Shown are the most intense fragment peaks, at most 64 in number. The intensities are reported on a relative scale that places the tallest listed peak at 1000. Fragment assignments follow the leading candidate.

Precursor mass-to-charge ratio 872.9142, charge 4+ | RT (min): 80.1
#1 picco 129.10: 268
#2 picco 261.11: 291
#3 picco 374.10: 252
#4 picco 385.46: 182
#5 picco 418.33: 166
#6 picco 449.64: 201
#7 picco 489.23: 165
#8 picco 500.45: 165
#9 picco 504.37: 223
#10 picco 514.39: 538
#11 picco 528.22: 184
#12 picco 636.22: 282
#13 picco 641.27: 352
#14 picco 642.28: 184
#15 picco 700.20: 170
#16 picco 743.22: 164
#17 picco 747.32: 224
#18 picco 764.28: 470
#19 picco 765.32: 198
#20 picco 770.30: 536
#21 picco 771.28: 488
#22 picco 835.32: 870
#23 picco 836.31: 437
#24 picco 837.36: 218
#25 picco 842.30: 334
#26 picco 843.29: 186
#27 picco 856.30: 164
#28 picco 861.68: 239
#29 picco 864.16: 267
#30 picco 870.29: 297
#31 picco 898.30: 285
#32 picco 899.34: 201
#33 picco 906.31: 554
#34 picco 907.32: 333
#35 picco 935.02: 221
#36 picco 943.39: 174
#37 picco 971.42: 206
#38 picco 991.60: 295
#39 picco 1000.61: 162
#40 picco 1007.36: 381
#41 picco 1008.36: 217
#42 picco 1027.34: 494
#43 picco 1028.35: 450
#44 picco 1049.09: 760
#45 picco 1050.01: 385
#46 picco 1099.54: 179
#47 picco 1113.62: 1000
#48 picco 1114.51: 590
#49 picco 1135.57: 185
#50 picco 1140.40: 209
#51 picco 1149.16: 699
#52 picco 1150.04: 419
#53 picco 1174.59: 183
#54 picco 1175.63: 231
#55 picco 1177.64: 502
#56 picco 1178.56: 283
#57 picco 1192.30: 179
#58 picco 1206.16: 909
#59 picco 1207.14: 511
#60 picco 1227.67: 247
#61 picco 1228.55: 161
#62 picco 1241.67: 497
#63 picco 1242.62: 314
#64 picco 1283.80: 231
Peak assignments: y2+ = 261.11 | y3+ = 374.10 | y4+ = 489.23 | y5+ = 636.22 | y6+ = 764.28 | y7+ = 835.32 | y7++ = 418.33 | y8+ = 906.31 | y9+ = 1007.36 | y9++ = 504.37 | y11+ = 1135.57 | b4+ = 528.22 | b5+ = 641.27 | b6+ = 770.30 | b7+ = 898.30 | b7++ = 449.64 | b8+ = 1027.34 | b8++ = 514.39 | b9+ = 1140.40 | b15++ = 935.02 | b16++ = 991.60 | b17++ = 1049.09 | b18++ = 1113.62 | b19++ = 1149.16 | b20++ = 1177.64 | b21++ = 1206.16 | b22++ = 1241.67 | b23+++ = 861.68 | y1-H2O+ = 129.10 | y6-NH3+ = 747.32 | b5+ 13C = 642.28 | y6+ 13C = 765.32 | y7+ 13C = 836.31 | b7+ 13C = 899.34 | y8+ 13C = 907.32 | y9+ 13C = 1008.36
Peptide matches:
  ARNE[Carbamidomethyl]LEQELDDLNDRLDEAGGATAAQM[Oxidation]DLNK, tentative, 55%
  [Carbamidomethyl]-ARNELEQELDDLNDRLDEAGGATAAQM[Oxidation]DLNK, doubtful, 5%
The site of the modification is ambiguous.
Measured neutral mass: 3487.628 Da

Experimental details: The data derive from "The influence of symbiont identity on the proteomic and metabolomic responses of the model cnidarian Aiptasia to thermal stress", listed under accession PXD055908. The sample was taken from Exaiptasia diaphana. Conditions of this sample: material: host tissue fraction (symbionts removed). Digest: trypsin. MS instrument: Orbitrap Fusion Lumos | fragmentation: HCD. Fragment tolerance: 0.5 m/z.